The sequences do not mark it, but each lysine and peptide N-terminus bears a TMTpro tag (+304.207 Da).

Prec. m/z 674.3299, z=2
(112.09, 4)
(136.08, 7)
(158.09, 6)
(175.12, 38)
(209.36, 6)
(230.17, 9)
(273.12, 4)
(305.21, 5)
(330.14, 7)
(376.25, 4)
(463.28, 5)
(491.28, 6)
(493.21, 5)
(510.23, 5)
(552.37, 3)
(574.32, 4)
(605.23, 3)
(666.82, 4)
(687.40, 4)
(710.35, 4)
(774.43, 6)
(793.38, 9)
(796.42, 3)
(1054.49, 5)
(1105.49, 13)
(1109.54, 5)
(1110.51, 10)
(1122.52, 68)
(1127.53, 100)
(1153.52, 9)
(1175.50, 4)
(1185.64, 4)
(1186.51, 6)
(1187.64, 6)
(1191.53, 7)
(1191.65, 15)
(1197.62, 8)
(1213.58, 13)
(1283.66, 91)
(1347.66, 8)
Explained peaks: y1 = 175.12, y4 = 510.23, y6 = 710.35, b2 = 491.28, y1-NH3 = 158.09, y2-NH3 = 273.12, y3-NH3 = 330.14, y4-NH3 = 493.21, y7-CH4SO = 793.38, b3-CH4SO = 574.32, b4-CH4SO = 687.40, b5-CH4SO = 774.43, a2 = 463.28, parent = 1347.66, imm(R-NH3) = 112.09, imm(Y) = 136.08, whole tag = 305.21
First choice: GEM[+15.9949]LSYGDR
Confidence: almost certain, 99%
PTMs: oxidation on M3; Formula: C50[13C]7H91N13[15N]2O20S; Calculated monoisotopic mass: 1346.6461 Da; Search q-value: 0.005; Source protein: Queuosine 5'-phosphate N-glycosylase/hydrolase (QNG1, Q5T6V5); Location: 265-273; Precursor neutral mass: 1346.645 Da

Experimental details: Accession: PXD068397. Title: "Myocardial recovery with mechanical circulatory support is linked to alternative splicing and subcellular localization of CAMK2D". The sample comes from Homo sapiens. Digestion of the proteins employed trypsin. The instrument was Q Exactive HF-X. Charge deconvolution was applied to those fragments whose charge was readable.